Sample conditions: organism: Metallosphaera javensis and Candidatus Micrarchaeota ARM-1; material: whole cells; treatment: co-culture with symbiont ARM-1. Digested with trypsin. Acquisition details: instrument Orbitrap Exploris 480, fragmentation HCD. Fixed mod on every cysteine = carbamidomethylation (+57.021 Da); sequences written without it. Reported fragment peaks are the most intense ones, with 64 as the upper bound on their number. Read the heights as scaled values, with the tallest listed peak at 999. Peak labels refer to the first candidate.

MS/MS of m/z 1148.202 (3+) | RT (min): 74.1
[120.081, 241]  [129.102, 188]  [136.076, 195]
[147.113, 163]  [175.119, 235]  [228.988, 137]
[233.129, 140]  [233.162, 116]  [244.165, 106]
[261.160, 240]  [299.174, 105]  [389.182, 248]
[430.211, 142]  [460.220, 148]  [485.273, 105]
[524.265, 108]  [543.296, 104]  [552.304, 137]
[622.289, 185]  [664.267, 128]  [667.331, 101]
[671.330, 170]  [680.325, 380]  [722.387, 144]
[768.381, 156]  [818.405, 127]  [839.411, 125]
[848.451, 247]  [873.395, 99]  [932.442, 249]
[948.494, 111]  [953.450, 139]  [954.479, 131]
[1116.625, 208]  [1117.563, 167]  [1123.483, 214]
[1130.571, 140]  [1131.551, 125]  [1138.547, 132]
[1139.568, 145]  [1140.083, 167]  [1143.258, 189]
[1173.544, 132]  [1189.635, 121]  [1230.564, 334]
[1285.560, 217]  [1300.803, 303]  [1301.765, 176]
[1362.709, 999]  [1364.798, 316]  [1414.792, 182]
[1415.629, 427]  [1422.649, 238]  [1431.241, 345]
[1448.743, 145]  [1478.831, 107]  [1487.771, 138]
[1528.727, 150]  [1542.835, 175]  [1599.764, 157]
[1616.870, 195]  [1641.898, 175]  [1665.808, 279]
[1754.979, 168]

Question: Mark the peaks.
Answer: 120.081: imm F | 129.102: y1-H2O+ | 136.076: imm Y | 147.113: y1+ | 261.160: b2+ | 299.174: internal-QAV | 389.182: internal-PYQ | 460.220: internal-PYQA | 552.304: y4+ | 622.289: b5+ | 667.331: y5+ | 768.381: y6+ | 839.411: y7+ | 953.450: y8+ | 1173.544: y10+ | 1230.564: y11+ | 1285.560: b11+ | 1528.727: y14+ | 1599.764: y15+

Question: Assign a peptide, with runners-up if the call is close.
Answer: LFMTEPSGQFM(+15.99)PYQAVAIGQGGYNATDYLEK (prob. 0.95)

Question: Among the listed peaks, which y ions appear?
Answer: y1, y4, y5, y6, y7, y8, y10, y11, y14 and y15.